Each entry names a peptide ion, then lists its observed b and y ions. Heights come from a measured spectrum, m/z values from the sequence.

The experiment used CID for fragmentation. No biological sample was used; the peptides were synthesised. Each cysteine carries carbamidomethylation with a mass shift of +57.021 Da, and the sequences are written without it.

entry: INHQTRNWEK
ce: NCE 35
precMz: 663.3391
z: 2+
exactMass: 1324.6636
276.1554 → 4 <y2>
365.1932 → 8 <b3>
366.6930 → 2 <y5++>
375.7039 → 4 <b6++>
462.2347 → 6 <y3>
481.2462 → 2 <y7++>
493.2518 → 10 <b4>
525.7650 → 20 <b8++>
549.7756 → 67 <y8++>
576.2776 → 27 <y4>
590.2863 → 100 <b9++>
594.2994 → 12 <b5>
606.7971 → 31 <y9++>
750.4006 → 12 <b6>
833.4265 → 29 <y6>
864.4435 → 8 <b7>
961.4850 → 29 <y7>
1050.5228 → 16 <b8>
1098.5439 → 6 <y8>
1179.5654 → 22 <b9>
1212.5868 → 2 <y9>

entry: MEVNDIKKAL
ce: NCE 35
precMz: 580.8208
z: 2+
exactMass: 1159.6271
203.1390 → 5 <y2>
261.0904 → 35 <b2>
331.2340 → 15 <y3>
360.1588 → 11 <b3>
401.2451 → 5 <y7++>
415.7075 → 2 <b7++>
450.7793 → 58 <y8++>
459.3289 → 11 <y4>
474.2017 → 3 <b4>
479.7549 → 8 <b8++>
515.3006 → 100 <y9++>
572.4130 → 55 <y5>
589.2286 → 5 <b5>
687.4399 → 9 <y6>
702.3127 → 9 <b6>
801.4828 → 23 <y7>
830.4077 → 3 <b7>
900.5513 → 24 <y8>
958.5026 → 13 <b8>
1029.5939 → 4 <y9>

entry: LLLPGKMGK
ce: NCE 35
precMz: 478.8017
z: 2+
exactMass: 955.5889
227.1754 → 42 <b2>
309.1756 → 5 <y6++>
340.2595 → 14 <b3>
365.7177 → 35 <y7++>
422.2597 → 3 <y8++>
520.2912 → 3 <y5>
617.3439 → 100 <y6>
730.4280 → 32 <y7>
753.4691 → 1 <b7>
843.5121 → 1 <y8>

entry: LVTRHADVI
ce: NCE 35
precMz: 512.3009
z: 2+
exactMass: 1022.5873
213.1598 → 3 <b2>
231.1703 → 4 <y2>
339.7059 → 1 <b6++>
397.2194 → 45 <b7++>
406.2247 → 5 <y7++>
446.7536 → 100 <b8++>
455.7589 → 17 <y8++>
470.3085 → 4 <b4>
554.2933 → 2 <y5>
607.3674 → 4 <b5>
678.4045 → 5 <b6>
710.3944 → 1 <y6>
793.4315 → 9 <b7>
811.4421 → 9 <y7>
892.4999 → 3 <b8>

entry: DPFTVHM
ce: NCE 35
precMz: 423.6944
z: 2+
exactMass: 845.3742
150.0583 → 20 <y1>
213.0870 → 30 <b2>
287.1172 → 18 <y2>
317.6545 → 62 <y5++>
349.1689 → 15 <b6++>
360.1554 → 35 <b3>
366.1809 → 39 <y6++>
386.1856 → 46 <y3>
461.2031 → 19 <b4>
487.2333 → 70 <y4>
560.2715 → 10 <b5>
634.3018 → 100 <y5>
697.3304 → 18 <b6>

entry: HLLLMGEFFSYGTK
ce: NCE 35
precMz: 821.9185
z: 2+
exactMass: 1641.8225
248.1605 → 2 <y2>
251.1503 → 28 <b2>
305.1819 → 4 <y3>
364.2343 → 21 <b3>
397.7151 → 1 <b7++>
468.2453 → 4 <y4>
471.2493 → 3 <b8++>
477.3184 → 23 <b4>
489.7320 → 2 <y8++>
544.7835 → 3 <b9++>
555.2773 → 11 <y5>
583.7630 → 3 <y10++>
588.2995 → 3 <b10++>
608.3589 → 36 <b5>
640.3050 → 4 <y11++>
665.3803 → 7 <b6>
698.3419 → 3 <b12++>
702.3457 → 9 <y6>
748.8658 → 9 <b13++>
753.3891 → 4 <y13++>
794.4229 → 26 <b7>
849.4141 → 12 <y7>
941.4913 → 10 <b8>
978.4567 → 9 <y8>
1035.4781 → 68 <y9>
1088.5597 → 9 <b9>
1166.5187 → 56 <y10>
1175.5918 → 10 <b10>
1279.6028 → 64 <y11>
1338.6552 → 4 <b11>
1392.6868 → 100 <y12>
1395.6765 → 3 <b12>
1496.7242 → 5 <b13>
1505.7709 → 6 <y13>

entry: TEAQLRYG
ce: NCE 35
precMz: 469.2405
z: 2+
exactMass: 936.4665
231.0975 → 53 <b2>
239.1026 → 22 <y2>
302.1347 → 12 <b3>
318.6768 → 2 <y5++>
350.1928 → 3 <b6++>
354.1954 → 8 <y6++>
395.2037 → 43 <y3>
418.7167 → 3 <y7++>
430.1932 → 10 <b4>
431.7245 → 27 <b7++>
508.2878 → 25 <y4>
543.2773 → 8 <b5>
636.3464 → 21 <y5>
699.3784 → 33 <b6>
707.3835 → 100 <y6>

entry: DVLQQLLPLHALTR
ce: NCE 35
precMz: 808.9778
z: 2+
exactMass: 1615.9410
276.1666 → 5 <y2>
328.1867 → 8 <b3>
389.2507 → 7 <y3>
404.2454 → 3 <y7++>
456.2453 → 9 <b4>
460.2878 → 13 <y4>
460.7874 → 4 <y8++>
517.3295 → 1 <y9++>
579.3375 → 3 <b10++>
581.3588 → 14 <y10++>
584.3038 → 17 <b5>
597.3467 → 23 <y5>
614.8561 → 10 <b11++>
645.3881 → 14 <y11++>
671.3981 → 2 <b12++>
697.3879 → 44 <b6>
701.9301 → 46 <y12++>
710.4308 → 8 <y6>
721.9219 → 3 <b13++>
751.4643 → 13 <y13++>
907.5247 → 1 <b8>
920.5676 → 100 <y8>
1020.6088 → 5 <b9>
1033.6517 → 54 <y9>
1157.6677 → 9 <b10>
1161.7102 → 36 <y10>
1228.7048 → 8 <b11>
1289.7688 → 8 <y11>
1341.7889 → 6 <b12>
1442.8365 → 5 <b13>